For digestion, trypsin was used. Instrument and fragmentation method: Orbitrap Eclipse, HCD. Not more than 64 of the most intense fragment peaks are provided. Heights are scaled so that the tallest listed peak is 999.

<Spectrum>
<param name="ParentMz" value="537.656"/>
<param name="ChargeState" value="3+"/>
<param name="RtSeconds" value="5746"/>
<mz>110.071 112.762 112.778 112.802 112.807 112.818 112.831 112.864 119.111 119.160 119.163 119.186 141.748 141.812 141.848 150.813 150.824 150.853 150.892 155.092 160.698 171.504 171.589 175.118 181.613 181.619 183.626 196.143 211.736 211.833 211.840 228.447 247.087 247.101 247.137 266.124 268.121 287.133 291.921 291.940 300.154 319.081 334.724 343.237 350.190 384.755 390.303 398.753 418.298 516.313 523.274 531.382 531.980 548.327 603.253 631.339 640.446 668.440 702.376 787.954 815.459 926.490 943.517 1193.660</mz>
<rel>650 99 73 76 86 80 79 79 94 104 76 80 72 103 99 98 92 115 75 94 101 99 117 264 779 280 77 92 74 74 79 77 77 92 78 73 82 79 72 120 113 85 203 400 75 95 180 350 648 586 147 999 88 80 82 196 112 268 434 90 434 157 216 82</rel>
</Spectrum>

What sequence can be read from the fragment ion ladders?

Taking the precursor at m/z 537.656 with its charge of 3+, we get a neutral mass of 1609.946 Da.

y ladder from the C-terminus, baseline water + proton = 19.018:
y1 175.118: +156.100 = R
y 516.313: +341.195 = a gap that this step does not resolve
y 631.339: +115.026 = D
y 702.376: +71.037 = A
y 815.459: +113.083 = L/I
y 943.517: +128.058 = Q
y 1193.660: +250.143 = a gap that could be H + L/I
Interval from the last y ion to the full peptide (MH+): 417.29 = L/I with the terminal +304.21

The b-ion series, read from the N-terminus, with a start of 1.007 (one proton):
b1 418.298: +417.291 = L/I with the terminal +304.21
b2 531.382: +113.084 = L/I
b3 668.440: +137.058 = H

What the steps support is (+304.21)-LLHQLAD[gap 341.195]R; they leave the rest open. Each L may be isoleucine.

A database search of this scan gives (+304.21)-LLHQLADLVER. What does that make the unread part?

LVE accounts for the 341.195 gap (calc. 341.195).
Total: 1609.948 Da calculated, 1609.946 Da from the precursor.

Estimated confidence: secure, 99%
Interpreted peaks: Imm-H = 110.07, y1 = 175.12, internal HQ = 266.12, y2-17 = 287.13, internal LAD = 300.15, b3^2+ = 334.72, a1 = 390.30, b4^2+ = 398.75, b1 = 418.30, y4 = 516.31, b2 = 531.38, precursor-17^3+ = 531.98, b7^2+ = 548.33, y5 = 631.34, a3 = 640.45, b3 = 668.44, y6 = 702.38, y7 = 815.46, y8-17 = 926.49, y8 = 943.52, y10 = 1193.66